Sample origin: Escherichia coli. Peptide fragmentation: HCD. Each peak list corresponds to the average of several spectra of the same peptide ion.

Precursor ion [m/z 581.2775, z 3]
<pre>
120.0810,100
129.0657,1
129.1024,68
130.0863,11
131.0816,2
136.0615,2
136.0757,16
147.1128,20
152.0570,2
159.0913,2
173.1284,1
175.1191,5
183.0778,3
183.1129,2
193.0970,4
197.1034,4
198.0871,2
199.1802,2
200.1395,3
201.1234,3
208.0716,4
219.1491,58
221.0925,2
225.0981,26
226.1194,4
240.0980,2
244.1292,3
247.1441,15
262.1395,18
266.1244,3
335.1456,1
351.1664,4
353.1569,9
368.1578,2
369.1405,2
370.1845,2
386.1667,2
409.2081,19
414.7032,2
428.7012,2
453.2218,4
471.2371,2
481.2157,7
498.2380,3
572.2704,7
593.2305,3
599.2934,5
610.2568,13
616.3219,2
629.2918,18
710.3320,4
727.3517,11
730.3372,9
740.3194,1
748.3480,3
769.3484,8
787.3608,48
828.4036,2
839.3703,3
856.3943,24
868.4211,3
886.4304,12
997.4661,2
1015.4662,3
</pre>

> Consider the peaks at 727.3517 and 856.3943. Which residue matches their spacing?
The step is 129.0426; glutamate (E) has residue mass 129.0426 and matches it.

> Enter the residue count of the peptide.
Peptide length = 15 residues.

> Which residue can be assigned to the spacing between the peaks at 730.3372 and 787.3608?
The match is glycine (G): gap 57.0236, residue mass 57.0215.

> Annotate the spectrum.
147.1128 y1 +K, 262.1395 y2 +D, 409.2081 y3 +F, 572.2704 y4 +Y, 629.2918 y5 +G, 730.3372 y6 +T, 787.3608 y7 +G, 886.4304 y8 +V, 1015.4662 y9 +E, 748.3480 y13(2+), 247.1441 b2 +FV, 471.2371 b4 +SH, 599.2934 b5 +Q, 727.3517 b6 +Q, 856.3943 b7 +E, 428.7012 b7(2+), 129.1024 y1-18, 130.0863 y1-17, 244.1292 y2-18, 769.3484 y7-18, 868.4211 y8-18, 997.4661 y9-18, 453.2218 b4-18, 710.3320 b6-17, 839.3703 b7-17, 219.1491 a2, 828.4036 a7, 193.0970 internal GY-28, 197.1034 internal SH-28, 221.0925 internal GY, 225.0981 internal SH, 266.1244 internal HQ, 335.1456 internal SHQ-18, 353.1569 internal SHQ, 368.1578 internal GYF, 386.1667 internal QQE, 481.2157 internal SHQQ, 120.0810 immonium F, 136.0757 immonium Y

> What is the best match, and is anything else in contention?
- FVSHQQEVGTGYFDK (confidence 99%)

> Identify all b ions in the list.
b2, b4, b5, b6 and b7.

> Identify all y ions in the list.
y1, y2, y3, y4, y5, y6, y7, y8, y9 and y13.